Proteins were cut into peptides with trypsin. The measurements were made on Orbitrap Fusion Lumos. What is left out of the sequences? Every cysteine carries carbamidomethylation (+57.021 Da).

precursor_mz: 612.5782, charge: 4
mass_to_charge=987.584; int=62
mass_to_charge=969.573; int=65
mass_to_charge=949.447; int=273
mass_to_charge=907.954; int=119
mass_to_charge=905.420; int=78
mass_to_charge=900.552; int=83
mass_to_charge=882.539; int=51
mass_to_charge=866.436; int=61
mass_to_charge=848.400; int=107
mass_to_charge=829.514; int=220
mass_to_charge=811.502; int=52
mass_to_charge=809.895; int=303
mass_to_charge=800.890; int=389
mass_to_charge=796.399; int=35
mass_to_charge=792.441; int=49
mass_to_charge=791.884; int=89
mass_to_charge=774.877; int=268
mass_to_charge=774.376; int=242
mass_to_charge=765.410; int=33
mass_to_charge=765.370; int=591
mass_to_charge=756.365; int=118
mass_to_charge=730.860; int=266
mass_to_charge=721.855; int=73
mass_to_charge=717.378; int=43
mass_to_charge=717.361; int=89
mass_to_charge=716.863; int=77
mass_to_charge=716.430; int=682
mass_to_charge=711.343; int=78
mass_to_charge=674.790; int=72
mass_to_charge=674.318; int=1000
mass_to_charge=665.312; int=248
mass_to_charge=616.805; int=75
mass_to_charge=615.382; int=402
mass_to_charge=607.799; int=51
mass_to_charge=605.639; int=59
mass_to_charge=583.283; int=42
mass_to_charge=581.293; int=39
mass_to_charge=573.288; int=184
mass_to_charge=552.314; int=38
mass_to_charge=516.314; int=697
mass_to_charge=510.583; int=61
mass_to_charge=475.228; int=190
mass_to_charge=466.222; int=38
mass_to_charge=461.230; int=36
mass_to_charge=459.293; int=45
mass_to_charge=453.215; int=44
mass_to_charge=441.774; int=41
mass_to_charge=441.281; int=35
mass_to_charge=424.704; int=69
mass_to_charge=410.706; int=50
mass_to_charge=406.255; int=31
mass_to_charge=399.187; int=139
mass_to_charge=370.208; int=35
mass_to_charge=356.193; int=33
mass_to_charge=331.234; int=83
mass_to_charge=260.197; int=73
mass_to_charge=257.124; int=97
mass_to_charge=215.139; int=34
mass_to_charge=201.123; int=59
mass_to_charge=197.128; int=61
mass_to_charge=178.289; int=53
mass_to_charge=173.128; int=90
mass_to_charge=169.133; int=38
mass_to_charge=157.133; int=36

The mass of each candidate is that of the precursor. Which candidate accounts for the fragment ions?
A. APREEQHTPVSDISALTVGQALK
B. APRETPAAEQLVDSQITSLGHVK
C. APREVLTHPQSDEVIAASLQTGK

A
Tally of matched b and y ions: 22 for A, 0 for B and 2 for C.

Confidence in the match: high
Peak identities:
b12++	674.318
y5+	516.314
y7+	716.430
b14-H2O++	765.370
y6+	615.382
b15-H2O++	800.890
b15++	809.895
b8+	949.447
b14++ M+1	774.877
b13++	730.860
b12-H2O++	665.312
b14++	774.376
y8+	829.514
b8++	475.228
b10++	573.288
internal-PVSD	399.187
b17-H2O++	907.954
b7+	848.400
internal-GQA	257.124
internal-IS-CO	173.128
y3+	331.234
y9+	900.552
b6+	711.343
b11++	616.805
y2+	260.197
b13-H2O++	721.855
b7++	424.704
y10-H2O+	969.573
y10+	987.584
b16++	866.436
internal-PV	197.128
internal-IS	201.123
y8-H2O+	811.502
y9-H2O+	882.539
b11-H2O++	607.799
y4+	459.293
b5+	583.283
y9-H2O++	441.774
b8-H2O++	466.222
internal-PV-CO	169.133
y4-H2O+	441.281
internal-GQAL	370.208
internal-LT	215.139
internal-VGQA	356.193
y8-H2O++	406.255